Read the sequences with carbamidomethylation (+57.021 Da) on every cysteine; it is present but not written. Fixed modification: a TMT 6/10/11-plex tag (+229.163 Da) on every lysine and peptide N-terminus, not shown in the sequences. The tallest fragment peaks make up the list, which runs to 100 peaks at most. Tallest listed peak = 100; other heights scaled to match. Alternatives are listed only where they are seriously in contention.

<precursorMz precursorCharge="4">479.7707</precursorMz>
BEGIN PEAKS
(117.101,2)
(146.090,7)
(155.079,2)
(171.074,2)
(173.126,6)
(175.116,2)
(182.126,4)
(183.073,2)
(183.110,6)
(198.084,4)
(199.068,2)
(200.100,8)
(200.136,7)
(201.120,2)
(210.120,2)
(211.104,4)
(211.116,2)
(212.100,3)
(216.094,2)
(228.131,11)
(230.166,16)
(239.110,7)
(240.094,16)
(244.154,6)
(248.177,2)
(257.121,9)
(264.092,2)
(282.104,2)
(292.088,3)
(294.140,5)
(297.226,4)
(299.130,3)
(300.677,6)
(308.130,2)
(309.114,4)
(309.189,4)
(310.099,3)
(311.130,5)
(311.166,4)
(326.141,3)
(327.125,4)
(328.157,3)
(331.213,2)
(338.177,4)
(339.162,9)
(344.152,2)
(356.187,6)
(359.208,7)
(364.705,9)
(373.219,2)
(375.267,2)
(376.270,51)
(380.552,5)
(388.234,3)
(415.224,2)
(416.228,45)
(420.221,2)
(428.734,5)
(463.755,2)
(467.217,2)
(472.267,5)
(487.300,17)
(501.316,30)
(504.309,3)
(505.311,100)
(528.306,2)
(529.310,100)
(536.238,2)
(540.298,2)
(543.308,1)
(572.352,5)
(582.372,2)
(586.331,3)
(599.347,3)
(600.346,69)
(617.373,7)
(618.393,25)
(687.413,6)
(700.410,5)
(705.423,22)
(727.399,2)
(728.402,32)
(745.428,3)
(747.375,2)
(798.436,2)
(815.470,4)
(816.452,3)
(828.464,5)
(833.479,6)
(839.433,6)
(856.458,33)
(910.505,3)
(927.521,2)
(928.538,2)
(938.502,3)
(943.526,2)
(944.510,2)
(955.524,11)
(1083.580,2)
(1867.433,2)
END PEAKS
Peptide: EGLAQQVQQSLEK - 99%
Calculated monoisotopic mass: 1915.0780 Da
Backbone bonds with an ion: 12 of 12
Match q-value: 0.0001
Protein's organism: Mus musculus
Stretches of unproven order: none
Assigned peaks:
| m/z | ion |
|---|---|
| 173.126 | int. SL-28 |
| 183.110 | int. SL-18 |
| 198.084 | int. QS-18 |
| 200.100 | int. AQ |
| 200.136 | int. QV-28 |
| 201.120 | int. SL |
| 216.094 | int. QS |
| 228.131 | int. QV |
| 230.166 | cleaved tag |
| 244.154 | y2-18^2 |
| 257.121 | int. QQ |
| 326.141 | int. QQS-18 |
| 328.157 | int. AQQ |
| 331.213 | a1 |
| 344.152 | int. QQS |
| 356.187 | int. QQV |
| 359.208 | b1 |
| 376.270 | y1 |
| 388.234 | a2 |
| 416.228 | b2 |
| 472.267 | y6-18^2 |
| 487.300 | y2-18 |
| 501.316 | a3 |
| 505.311 | y2 |
| 529.310 | b3 |
| 572.352 | a4 |
| 600.346 | b4 |
| 618.393 | y3 |
| 687.413 | y4-18 |
| 700.410 | a5 |
| 705.423 | y4 |
| 728.402 | b5 |
| 815.470 | y5-18 |
| 816.452 | y5-17 |
| 828.464 | a6 |
| 833.479 | y5 |
| 839.433 | b6-17 |
| 856.458 | b6 |
| 938.502 | b7-17 |
| 943.526 | y6-18 |
| 944.510 | y6-17 |
| 955.524 | b7 |
| 1083.580 | b8 |

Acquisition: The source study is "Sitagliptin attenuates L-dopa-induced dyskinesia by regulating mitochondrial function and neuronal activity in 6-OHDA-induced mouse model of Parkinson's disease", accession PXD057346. Taxon: Mus musculus. Enzymatic digestion was performed using trypsin. The fragmentation method was HCD, and the measurements were made on Orbitrap Exploris 240.